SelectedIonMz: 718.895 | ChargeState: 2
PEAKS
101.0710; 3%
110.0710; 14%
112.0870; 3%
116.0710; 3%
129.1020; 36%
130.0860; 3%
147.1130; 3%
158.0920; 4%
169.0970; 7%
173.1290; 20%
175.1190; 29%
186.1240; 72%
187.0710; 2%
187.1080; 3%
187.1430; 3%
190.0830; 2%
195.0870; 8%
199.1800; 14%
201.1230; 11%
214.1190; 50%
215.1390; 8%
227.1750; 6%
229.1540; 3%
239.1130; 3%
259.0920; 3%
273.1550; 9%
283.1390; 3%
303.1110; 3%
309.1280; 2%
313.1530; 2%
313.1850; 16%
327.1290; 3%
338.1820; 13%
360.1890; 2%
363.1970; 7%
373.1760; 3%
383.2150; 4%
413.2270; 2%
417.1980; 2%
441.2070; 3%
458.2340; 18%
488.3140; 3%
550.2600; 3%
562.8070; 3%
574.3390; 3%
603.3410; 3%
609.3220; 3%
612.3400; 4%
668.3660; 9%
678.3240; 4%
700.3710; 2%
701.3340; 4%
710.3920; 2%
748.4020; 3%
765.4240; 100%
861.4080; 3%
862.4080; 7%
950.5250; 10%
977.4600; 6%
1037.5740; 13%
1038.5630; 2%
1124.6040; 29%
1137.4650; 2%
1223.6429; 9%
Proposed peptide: NVVSSGKPPLPGER
P(correct): 99%
Elemental formula: C62H105N19O20 | Calculated monoisotopic mass: 1435.7783 Da | Bonds covered: 7 of 13 | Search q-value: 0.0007 | Protein match: Small ribosomal subunit protein mS29 (rsm23, Q7SD06) | Organism: Neurospora crassa | Measured neutral mass: 1435.775 Da | Order not fixed by the main ion series: N1-V2, S5-K7, P9-L10, P11-E13
Marked peaks:
765.4240: y7+
186.1240: a2+
214.1190: b2+
175.1190: y1+
1124.6040: y11+
458.2340: y4+
313.1850: b3+
1037.5740: y10+
668.3660: y6+
273.1550: SGK internal
169.0970: VS-H2O internal
158.0920: y1-NH3+
383.2150: y7++
612.3400: y12++
441.2070: y4-NH3+
748.4020: y7-NH3+
187.1080: VS internal
603.3410: y12-H2O++
112.0870: R-NH3 immonium
562.8070: y11++
360.1890: SSGK internal
187.0710: GE internal
710.3920: prec-NH3++

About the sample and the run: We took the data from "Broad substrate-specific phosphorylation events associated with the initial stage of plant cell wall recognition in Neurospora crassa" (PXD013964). Material from Neurospora crassa was analysed. Recorded for this sample: strain: FGSC 2489; genotype: wild type; medium: Vogel's salts, pre-grown on 2% sucrose; treatment: glucomannodextrins; dose: 2 mM; time: 2 minute. Proteolytic enzyme: trypsin. Source instrument: Q Exactive.